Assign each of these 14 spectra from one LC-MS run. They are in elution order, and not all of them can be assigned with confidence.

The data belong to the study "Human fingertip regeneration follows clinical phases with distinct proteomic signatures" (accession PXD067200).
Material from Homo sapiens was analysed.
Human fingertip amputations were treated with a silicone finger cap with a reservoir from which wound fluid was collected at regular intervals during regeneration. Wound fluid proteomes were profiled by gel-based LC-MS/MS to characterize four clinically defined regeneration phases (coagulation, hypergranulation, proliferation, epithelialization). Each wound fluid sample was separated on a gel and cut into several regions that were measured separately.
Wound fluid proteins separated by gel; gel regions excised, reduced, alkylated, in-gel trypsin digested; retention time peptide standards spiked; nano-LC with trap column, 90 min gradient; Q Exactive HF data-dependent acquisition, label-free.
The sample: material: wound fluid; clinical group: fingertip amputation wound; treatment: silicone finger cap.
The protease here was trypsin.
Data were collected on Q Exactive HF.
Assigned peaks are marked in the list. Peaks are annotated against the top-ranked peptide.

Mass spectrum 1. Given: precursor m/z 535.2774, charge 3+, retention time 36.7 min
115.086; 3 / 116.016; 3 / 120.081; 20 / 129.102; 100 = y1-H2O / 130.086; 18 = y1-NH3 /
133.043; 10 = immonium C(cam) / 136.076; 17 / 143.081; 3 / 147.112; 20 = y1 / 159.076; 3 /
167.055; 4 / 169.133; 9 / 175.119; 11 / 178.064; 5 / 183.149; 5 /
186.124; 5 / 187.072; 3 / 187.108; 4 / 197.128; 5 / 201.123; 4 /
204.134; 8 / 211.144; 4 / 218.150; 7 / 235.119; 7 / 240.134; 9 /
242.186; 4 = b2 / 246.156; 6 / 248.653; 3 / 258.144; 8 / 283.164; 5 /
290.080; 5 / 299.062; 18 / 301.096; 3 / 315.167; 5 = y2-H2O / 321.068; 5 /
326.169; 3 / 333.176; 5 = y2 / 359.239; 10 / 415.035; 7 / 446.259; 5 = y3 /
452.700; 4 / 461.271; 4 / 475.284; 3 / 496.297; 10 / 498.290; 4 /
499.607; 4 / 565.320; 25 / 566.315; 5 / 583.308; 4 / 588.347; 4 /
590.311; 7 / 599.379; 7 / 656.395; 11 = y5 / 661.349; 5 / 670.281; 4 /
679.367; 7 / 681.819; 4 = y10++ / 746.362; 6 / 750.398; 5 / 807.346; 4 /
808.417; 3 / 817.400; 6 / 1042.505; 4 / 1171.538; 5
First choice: LKEC(cam)C(cam)EKPLLE(cam)K (0.40)

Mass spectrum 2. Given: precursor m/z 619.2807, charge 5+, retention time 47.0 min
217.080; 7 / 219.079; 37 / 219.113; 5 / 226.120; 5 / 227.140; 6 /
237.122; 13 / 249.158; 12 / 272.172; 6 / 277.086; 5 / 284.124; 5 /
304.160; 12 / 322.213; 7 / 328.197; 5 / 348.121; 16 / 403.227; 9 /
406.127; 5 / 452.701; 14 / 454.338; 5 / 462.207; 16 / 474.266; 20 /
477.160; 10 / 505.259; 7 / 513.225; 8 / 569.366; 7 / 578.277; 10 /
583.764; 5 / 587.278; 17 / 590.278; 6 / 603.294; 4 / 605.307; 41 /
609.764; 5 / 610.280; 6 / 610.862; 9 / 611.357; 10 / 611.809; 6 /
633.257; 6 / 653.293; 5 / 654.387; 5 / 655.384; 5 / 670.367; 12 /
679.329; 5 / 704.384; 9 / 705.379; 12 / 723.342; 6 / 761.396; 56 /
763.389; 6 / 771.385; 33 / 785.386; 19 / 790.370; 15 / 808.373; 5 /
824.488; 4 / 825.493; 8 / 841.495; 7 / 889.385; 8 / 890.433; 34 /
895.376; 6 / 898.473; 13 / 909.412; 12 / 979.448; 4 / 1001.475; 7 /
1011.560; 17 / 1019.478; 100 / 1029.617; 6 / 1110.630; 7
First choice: no confident match

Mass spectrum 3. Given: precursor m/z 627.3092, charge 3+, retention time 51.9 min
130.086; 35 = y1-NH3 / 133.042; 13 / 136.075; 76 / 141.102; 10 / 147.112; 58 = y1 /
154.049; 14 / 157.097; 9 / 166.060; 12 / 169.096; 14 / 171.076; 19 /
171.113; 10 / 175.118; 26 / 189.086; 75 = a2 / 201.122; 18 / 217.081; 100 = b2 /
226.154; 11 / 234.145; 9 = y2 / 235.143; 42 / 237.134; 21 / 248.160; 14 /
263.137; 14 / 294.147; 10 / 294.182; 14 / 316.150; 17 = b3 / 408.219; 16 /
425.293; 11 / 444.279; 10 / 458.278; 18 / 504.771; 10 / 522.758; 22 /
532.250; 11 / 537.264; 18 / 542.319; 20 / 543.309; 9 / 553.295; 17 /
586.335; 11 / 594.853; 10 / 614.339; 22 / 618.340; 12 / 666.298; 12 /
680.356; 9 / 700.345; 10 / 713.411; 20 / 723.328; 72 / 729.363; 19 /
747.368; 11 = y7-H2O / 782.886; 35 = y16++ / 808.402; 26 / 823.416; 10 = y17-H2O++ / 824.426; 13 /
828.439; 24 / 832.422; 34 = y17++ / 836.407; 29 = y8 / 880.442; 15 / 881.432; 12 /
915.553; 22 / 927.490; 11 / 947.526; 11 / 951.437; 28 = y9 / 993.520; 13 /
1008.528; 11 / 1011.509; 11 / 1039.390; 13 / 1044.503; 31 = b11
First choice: SEVGLVGGMVDAIAEAM(ox)SK (0.25)

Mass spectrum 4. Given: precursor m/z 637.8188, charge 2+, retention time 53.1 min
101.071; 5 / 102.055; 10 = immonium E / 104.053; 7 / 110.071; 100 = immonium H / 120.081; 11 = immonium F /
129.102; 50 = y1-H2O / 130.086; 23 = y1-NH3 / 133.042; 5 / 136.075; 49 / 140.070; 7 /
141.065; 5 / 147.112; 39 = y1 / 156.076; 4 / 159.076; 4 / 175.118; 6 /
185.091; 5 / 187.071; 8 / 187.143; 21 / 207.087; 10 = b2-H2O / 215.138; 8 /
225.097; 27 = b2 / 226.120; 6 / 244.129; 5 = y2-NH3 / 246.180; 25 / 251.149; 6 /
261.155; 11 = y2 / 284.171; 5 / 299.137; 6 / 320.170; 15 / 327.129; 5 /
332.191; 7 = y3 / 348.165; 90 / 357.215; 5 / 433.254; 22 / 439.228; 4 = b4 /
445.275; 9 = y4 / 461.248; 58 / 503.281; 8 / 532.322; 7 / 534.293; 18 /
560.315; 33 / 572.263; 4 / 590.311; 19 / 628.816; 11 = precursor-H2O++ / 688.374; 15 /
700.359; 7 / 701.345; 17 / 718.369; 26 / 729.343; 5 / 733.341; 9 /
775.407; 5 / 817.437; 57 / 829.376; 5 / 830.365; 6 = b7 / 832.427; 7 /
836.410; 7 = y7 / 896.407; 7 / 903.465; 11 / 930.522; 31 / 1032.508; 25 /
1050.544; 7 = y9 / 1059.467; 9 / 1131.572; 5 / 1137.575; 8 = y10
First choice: HSTIFEN(deam)LANK (0.95)
Explained intensity: 33%

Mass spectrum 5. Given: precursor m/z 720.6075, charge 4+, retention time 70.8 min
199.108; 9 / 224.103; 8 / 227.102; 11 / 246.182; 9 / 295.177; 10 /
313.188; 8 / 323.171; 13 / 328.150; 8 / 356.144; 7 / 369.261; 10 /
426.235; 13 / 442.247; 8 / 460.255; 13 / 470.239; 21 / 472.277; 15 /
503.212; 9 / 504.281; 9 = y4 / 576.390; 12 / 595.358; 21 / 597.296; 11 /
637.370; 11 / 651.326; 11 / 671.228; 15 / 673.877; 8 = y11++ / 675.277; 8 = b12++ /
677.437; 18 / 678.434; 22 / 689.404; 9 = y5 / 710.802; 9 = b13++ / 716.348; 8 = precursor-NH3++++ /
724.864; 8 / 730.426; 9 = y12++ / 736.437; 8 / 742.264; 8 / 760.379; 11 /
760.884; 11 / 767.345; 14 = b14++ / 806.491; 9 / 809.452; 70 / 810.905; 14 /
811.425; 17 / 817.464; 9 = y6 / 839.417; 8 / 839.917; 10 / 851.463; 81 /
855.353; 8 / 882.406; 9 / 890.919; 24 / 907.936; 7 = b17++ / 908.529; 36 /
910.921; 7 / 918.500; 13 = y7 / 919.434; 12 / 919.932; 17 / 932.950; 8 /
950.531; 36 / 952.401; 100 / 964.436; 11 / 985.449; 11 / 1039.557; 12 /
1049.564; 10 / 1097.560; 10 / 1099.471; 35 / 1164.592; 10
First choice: KGDTFSC(cam)MVGHEALPLAFTQK(cam)TIDR (0.35)

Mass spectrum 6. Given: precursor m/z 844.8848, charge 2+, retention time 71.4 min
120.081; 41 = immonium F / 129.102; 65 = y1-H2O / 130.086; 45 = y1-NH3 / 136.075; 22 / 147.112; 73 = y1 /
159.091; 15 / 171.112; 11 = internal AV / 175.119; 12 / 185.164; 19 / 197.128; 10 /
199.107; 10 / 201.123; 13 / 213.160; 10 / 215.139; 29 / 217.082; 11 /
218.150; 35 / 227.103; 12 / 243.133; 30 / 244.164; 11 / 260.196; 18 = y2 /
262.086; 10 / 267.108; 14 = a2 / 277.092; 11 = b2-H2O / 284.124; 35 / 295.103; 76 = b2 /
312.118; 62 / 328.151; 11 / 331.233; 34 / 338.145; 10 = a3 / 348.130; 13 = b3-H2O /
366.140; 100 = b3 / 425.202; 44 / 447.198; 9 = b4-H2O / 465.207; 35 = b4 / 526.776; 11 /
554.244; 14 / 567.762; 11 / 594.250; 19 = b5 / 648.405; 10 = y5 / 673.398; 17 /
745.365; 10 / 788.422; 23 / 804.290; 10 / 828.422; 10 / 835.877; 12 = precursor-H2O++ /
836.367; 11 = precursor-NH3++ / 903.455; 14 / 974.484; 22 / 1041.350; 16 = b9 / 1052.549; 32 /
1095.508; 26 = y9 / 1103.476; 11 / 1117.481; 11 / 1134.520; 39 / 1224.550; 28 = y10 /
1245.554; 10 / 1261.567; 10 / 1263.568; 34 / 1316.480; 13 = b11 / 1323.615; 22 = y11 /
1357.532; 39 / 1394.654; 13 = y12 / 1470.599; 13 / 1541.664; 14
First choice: (fo)-EHAVEGDC(cam)DFQLLK (0.85)
Explained intensity: 47%

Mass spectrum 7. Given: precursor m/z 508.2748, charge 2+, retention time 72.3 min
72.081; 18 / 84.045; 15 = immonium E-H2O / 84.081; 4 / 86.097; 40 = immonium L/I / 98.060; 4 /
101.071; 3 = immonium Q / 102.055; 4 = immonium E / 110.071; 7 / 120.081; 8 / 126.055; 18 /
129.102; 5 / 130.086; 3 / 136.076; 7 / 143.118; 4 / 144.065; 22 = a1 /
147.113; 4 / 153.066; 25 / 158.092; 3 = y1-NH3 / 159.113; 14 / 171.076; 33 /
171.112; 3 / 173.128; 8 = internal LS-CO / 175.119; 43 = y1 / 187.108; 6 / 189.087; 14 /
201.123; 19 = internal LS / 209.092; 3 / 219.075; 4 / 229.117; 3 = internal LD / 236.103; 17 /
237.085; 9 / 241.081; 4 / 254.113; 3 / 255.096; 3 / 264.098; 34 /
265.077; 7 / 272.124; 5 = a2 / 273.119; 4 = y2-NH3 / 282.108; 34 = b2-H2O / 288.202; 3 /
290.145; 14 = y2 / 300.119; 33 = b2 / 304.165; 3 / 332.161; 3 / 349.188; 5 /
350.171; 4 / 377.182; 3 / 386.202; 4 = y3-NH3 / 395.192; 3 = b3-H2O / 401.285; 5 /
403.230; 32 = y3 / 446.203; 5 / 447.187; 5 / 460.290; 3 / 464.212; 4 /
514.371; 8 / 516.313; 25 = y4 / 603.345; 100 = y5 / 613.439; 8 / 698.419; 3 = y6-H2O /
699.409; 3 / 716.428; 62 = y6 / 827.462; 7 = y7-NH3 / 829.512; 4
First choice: (ac)-EQLSLLDR (0.85)
Explained intensity: 60%

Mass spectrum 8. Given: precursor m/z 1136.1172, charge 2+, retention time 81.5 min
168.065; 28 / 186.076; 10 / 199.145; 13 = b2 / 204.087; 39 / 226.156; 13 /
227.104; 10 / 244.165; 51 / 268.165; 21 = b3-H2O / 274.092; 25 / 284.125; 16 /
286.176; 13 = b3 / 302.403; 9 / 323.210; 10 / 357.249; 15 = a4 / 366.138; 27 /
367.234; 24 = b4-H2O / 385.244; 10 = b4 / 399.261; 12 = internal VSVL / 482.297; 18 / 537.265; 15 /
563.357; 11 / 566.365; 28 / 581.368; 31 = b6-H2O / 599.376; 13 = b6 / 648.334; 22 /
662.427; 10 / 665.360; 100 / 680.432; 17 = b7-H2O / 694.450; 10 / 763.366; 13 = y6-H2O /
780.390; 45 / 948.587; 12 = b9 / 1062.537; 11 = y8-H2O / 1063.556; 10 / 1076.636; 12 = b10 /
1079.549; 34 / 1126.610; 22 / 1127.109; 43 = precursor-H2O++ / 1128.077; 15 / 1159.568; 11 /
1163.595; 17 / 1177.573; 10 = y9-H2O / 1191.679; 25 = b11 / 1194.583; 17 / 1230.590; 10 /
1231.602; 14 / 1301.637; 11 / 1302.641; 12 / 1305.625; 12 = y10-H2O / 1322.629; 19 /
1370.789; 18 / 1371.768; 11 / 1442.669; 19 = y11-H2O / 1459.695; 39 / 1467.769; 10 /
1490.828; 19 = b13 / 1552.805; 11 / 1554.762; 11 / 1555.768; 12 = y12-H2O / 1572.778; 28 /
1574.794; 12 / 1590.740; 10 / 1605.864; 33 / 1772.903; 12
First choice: VVSVLTVLHQDWLNGK(carb)EYK (0.30); else VVSVLTVLHQDWLNGKEYK(carb) (0.05)

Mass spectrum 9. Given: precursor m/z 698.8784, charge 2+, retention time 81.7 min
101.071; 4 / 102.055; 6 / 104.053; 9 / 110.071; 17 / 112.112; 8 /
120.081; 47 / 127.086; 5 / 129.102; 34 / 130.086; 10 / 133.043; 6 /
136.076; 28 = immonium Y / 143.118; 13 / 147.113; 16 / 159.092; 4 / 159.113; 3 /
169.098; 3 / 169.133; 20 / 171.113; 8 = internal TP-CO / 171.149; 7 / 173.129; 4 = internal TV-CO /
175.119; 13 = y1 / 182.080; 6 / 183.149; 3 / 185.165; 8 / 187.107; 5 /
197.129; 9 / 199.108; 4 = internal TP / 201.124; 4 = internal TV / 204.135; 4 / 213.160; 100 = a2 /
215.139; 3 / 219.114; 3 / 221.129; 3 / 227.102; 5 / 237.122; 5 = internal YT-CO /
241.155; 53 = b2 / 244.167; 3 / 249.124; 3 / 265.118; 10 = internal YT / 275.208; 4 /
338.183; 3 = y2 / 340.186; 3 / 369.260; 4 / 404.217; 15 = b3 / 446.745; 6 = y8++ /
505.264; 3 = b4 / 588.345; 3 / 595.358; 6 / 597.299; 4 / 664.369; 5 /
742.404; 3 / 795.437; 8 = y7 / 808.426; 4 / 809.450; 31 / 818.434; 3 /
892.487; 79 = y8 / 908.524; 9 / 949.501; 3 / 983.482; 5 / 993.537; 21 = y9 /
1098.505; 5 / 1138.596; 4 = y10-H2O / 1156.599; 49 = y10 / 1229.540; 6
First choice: (+26)-TIYTPGSTVLYR (0.65)

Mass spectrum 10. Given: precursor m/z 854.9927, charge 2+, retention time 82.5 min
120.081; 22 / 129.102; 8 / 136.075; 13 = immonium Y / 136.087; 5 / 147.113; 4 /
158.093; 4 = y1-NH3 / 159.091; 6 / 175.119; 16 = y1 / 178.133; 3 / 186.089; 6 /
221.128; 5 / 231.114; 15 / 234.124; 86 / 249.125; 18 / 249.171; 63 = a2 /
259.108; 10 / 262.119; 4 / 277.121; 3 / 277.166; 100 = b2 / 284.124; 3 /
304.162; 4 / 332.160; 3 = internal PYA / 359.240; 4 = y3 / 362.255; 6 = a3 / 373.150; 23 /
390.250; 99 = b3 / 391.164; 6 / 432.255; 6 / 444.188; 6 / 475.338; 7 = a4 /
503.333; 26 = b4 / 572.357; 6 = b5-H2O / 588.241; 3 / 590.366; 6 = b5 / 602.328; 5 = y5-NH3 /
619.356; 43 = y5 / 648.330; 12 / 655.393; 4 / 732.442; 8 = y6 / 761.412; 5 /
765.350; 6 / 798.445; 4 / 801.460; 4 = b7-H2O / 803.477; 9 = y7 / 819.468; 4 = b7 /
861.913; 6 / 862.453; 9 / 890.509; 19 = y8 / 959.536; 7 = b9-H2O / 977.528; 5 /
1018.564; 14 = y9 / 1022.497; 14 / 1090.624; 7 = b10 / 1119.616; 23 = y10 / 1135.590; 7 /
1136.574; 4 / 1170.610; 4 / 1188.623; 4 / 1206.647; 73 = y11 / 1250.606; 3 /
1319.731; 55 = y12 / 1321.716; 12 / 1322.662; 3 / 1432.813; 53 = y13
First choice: (+26)-IHLISTQSAIPYALR (0.80)

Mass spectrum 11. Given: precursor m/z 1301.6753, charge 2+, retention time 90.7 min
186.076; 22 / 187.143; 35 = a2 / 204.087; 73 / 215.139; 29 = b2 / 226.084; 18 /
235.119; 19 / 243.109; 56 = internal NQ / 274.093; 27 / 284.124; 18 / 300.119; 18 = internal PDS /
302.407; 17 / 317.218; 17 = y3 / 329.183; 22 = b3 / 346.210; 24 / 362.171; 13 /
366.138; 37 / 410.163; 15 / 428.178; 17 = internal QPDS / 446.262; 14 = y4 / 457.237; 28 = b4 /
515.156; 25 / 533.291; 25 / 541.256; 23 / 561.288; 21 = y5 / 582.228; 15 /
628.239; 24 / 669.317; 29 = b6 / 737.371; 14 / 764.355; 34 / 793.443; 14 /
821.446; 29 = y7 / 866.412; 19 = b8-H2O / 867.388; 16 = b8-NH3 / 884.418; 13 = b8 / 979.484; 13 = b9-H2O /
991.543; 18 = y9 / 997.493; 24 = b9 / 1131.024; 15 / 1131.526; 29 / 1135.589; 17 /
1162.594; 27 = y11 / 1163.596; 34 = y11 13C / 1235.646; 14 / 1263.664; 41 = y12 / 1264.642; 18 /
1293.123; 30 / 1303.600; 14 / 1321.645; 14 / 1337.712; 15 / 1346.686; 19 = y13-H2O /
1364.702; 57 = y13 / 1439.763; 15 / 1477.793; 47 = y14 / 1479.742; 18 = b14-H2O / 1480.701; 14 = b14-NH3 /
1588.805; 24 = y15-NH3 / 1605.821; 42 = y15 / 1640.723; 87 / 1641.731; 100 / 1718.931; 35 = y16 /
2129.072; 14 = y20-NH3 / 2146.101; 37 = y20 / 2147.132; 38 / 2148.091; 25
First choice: TLNQPDSQLQLTTGNGLFLS(fo)EGLK (0.80)

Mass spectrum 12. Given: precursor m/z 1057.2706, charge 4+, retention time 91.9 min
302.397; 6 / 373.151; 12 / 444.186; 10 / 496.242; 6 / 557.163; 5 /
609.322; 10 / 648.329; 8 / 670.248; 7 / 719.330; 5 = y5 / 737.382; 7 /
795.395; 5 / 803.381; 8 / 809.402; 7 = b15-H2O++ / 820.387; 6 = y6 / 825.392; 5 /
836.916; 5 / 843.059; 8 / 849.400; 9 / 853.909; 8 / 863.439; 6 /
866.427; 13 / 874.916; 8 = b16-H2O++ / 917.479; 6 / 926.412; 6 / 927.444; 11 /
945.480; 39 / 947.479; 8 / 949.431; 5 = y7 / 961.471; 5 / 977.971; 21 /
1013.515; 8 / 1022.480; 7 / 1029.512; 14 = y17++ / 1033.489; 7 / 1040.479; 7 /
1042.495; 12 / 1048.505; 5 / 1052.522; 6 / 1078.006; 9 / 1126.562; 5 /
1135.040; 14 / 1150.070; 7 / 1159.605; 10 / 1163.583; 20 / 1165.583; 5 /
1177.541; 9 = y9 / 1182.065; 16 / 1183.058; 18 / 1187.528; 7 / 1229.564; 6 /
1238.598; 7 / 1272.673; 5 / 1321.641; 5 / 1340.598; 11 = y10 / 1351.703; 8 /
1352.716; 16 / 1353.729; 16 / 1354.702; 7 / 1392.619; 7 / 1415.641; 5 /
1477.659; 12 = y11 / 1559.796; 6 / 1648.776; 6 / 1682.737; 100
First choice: LKHLIVTPSGC(cam)GEQN(deam)MIGMTPTVIAVHYLDETEQWEK (0.30); else LKHLIVTPSGC(cam)GEQNMIGMTPTVIAVHYLDETEQWEK selected as M+1 (0.15); else LKHLIVTPSGC(cam)GEQ(deam)NMIGMTPTVIAVHYLDETEQWEK (0.10)

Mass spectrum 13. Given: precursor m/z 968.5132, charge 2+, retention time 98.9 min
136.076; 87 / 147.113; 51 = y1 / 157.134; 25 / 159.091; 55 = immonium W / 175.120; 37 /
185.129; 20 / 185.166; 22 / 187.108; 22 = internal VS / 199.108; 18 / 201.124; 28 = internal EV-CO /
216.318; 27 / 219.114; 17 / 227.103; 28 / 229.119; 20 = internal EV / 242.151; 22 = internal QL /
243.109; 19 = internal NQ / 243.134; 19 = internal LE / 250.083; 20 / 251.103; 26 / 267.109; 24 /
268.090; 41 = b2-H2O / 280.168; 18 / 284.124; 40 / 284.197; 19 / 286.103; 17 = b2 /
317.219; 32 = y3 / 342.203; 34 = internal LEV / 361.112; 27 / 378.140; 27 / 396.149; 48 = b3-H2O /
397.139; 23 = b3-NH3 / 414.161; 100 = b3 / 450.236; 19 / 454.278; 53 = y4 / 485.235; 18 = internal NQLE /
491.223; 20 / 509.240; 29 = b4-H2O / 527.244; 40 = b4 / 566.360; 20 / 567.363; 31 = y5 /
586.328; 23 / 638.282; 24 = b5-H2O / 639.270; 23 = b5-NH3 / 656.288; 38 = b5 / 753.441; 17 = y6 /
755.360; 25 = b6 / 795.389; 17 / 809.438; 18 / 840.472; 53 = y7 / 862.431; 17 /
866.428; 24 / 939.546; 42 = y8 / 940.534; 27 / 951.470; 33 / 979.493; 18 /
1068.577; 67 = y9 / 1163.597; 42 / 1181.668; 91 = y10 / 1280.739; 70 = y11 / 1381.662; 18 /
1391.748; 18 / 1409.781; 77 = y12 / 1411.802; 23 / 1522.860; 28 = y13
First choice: (ac)-ENQLEVLEVSWLHGLK (0.85)
Explained intensity: 61%

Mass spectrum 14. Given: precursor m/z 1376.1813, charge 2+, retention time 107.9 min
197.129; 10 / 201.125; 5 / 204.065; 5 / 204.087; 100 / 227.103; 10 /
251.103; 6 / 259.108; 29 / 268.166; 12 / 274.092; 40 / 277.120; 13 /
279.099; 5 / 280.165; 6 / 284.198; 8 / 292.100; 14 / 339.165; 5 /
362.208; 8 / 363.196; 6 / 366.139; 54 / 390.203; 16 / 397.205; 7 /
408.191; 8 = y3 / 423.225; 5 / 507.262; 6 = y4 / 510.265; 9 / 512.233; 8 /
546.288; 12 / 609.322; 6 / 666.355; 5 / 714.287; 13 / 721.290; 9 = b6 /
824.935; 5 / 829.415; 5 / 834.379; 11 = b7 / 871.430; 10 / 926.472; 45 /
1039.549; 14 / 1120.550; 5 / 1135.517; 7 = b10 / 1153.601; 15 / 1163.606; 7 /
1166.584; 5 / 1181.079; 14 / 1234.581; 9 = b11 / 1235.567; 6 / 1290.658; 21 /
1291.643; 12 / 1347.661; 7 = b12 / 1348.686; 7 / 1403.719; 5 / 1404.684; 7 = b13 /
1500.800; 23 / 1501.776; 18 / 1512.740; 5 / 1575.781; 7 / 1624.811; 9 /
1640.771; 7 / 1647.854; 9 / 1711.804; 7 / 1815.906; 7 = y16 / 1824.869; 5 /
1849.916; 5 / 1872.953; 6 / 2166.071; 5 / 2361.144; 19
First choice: DFGTHYITEAVLGGIYEYTLVM(ox)NK selected as M+1 (0.85)
Explained intensity: 9%